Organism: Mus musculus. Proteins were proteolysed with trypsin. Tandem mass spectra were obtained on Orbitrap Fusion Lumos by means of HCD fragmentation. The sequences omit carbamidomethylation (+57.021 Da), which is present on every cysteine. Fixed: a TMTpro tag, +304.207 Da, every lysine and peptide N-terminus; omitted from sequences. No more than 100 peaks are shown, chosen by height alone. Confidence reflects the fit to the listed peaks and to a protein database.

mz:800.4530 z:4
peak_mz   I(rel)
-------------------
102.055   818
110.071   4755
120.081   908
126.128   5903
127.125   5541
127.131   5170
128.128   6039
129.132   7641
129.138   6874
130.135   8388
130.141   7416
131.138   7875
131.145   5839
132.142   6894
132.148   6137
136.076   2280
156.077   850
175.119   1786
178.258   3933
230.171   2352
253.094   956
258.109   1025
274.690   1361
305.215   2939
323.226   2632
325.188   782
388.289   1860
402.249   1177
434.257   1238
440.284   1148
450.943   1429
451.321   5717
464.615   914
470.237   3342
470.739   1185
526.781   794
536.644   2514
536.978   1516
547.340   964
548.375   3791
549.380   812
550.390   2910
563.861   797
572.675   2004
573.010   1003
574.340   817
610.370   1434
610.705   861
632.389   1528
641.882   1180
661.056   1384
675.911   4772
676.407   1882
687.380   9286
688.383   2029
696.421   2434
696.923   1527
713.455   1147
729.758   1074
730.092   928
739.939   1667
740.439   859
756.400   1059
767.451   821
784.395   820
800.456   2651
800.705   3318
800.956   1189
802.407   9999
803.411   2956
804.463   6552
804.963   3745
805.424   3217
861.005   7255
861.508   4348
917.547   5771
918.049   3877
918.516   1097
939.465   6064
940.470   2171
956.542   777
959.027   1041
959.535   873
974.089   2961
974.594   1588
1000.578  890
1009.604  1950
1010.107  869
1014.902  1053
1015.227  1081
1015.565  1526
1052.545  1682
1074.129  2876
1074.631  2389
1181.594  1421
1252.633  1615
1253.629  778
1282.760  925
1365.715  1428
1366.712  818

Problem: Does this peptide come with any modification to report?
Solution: Yes, it bears deamidation on N16.

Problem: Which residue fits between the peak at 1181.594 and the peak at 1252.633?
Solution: Observed difference: 71.039. Matching residue: alanine (A). Residue mass: 71.037.

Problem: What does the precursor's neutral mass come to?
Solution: M = (m/z − 1.00728) × 4 = 3197.783 Da.

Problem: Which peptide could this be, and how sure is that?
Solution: EIEELKQELILAEIHN(deam)GVEQVR, probability 0.99

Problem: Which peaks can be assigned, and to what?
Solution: y(1) (175.119), y(3) (402.249), y(6) (687.380), y(7) (802.407), y(8) (939.465), y(8)^2+ (470.237), y(9) (1052.545), y(9)^2+ (526.781), y(10) (1181.594), y(11) (1252.633), y(12) (1365.715), b(1) (434.257), b(2) (547.340), b(4) (805.424), b(5) (918.516), b(6)^2+ (675.911), b(7)^2+ (739.939), b(8)^2+ (804.463), b(9)^2+ (861.005), b(10)^2+ (917.547), b(11)^2+ (974.089), b(12)^2+ (1009.604), b(13)^2+ (1074.129), y(7)-H2O (784.395), parent^4+ (800.456), internal-HN(deam) (253.094), internal-QE (258.109), immonium E (102.055), immonium H (110.071), cleaved tag (305.215), reporter ion (126.128), reporter ion (127.125), reporter ion (127.131), reporter ion (128.128), reporter ion (129.132), reporter ion (129.138), reporter ion (130.135), reporter ion (130.141), reporter ion (131.138), reporter ion (131.145), reporter ion (132.142), reporter ion (132.148), y(8)^2+ iso1 (470.739), b(6)^2+ iso1 (676.407), y(6) iso1 (688.383), b(7)^2+ iso1 (740.439), parent^4+ iso1 (800.705), parent^4+ iso2 (800.956), y(7) iso1 (803.411), b(8)^2+ iso1 (804.963), b(9)^2+ iso1 (861.508), b(10)^2+ iso1 (918.049), y(8) iso1 (940.470), b(11)^2+ iso1 (974.594), b(12)^2+ iso1 (1010.107), b(13)^2+ iso1 (1074.631), y(11) iso1 (1253.629), y(12) iso1 (1366.712)

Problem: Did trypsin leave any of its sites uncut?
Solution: 1, after K6.

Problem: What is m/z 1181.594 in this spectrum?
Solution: m/z 1181.594 is y(10): the last 10 residues (EIHNGVEQVR), charge 1+.

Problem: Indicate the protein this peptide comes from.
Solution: Aminoacyl tRNA synthase complex-interacting multifunctional protein 1 (Aimp1, P31230), residues 58 to 79.